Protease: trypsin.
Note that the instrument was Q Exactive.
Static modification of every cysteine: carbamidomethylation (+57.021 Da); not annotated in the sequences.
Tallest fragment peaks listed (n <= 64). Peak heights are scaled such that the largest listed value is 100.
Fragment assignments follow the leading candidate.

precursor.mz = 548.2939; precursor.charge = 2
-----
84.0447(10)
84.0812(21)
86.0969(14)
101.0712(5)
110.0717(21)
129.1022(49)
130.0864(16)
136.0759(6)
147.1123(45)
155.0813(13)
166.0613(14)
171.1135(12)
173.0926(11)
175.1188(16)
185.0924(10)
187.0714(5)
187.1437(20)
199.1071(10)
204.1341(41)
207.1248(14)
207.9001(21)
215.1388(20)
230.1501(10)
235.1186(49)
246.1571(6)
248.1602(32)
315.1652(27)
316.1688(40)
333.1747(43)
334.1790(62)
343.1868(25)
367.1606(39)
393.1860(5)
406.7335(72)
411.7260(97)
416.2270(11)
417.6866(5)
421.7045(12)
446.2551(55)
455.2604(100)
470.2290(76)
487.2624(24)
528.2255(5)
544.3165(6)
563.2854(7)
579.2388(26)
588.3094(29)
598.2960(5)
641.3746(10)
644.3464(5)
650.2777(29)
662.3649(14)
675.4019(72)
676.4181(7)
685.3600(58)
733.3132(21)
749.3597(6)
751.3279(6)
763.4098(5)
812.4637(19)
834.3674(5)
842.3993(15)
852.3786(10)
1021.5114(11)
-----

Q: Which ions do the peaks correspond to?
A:
147.1123,y(1)
248.1602,y(2)
675.4019,y(7)
812.4637,y(8)
406.7335,y(8)^2+
455.2604,y(9)^2+
187.0714,b(2)
749.3597,b(8)
129.1022,y(1)-H2O
130.0864,y(1)-NH3
230.1501,y(2)-H2O
446.2551,y(9)-H2O^2+
84.0812,immonium K-NH3
110.0717,immonium H

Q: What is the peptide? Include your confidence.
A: ADPHGVTAVTK - 99%